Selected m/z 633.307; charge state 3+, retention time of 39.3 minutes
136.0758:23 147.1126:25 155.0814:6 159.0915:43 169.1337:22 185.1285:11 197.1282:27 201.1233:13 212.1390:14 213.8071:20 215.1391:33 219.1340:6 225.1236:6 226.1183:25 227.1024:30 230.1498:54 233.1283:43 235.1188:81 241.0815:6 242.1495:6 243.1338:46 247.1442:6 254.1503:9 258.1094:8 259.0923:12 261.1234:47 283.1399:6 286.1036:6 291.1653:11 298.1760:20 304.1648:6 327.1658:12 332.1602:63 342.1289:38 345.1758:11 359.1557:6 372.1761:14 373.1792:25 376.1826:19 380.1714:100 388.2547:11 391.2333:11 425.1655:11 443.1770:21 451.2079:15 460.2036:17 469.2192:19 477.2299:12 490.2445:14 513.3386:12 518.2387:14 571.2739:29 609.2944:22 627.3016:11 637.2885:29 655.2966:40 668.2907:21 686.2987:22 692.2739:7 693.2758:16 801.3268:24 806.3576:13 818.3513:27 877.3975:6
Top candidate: HPYAWPVTKPEDTKDN (probable)
Modifications: none
Chemical formula: C86H124N22O27
Calculated monoisotopic mass: 1896.9006 Da
Share of listed intensity explained: 50%
Bond coverage: 6 of 15
Source protein: Glucose-6-phosphate 1-dehydrogenase (ZWF1, P11412)
Organism: Saccharomyces cerevisiae
Measured neutral mass: 1896.899 Da
Stretches of unproven order: H1-P2, Y3-A4, P6-K9, P10-D12, K14-N16
Identified fragments:
380.1714 b(3)-H2O
235.1188 b(2)
332.1602 internal PYA
159.0915 immonium W
655.2966 b(5)
342.1289 internal PED
637.2885 b(5)-H2O
571.2739 internal PEDTK
818.3513 y(7)
801.3268 y(7)-NH3
136.0758 immonium Y
686.2987 internal PEDTKD
443.1770 internal PEDT
298.1760 internal PVT
469.2192 b(4)
376.1826 y(3)
460.2036 y(4)-NH3
451.2079 b(4)-H2O
518.2387 internal PYAW
327.1658 internal DTK-H2O
477.2299 y(4)
627.3016 precursor-H2O 3+
345.1758 internal DTK
359.1557 y(3)-NH3

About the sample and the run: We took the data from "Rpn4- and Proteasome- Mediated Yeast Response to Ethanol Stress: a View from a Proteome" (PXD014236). Organism of origin: Saccharomyces cerevisiae. Baker's yeast strains (wild type, RPN4 deletion, and reduced-proteasome PRE1 promoter mutant) were exposed briefly to ethanol. The proteomes were compared to see how the ubiquitin-proteasome system and Rpn4 shape the ethanol stress response. Cells lysed by sonication in ProteaseMAX, reduced, alkylated, trypsin digested, desalted on Oasis HLB. Nano LC C18 (120 min gradient) on Q Exactive HF, DDA top 15. Recorded for this sample: medium: YPD. enzyme=trypsin. The instrument was Q Exactive HF.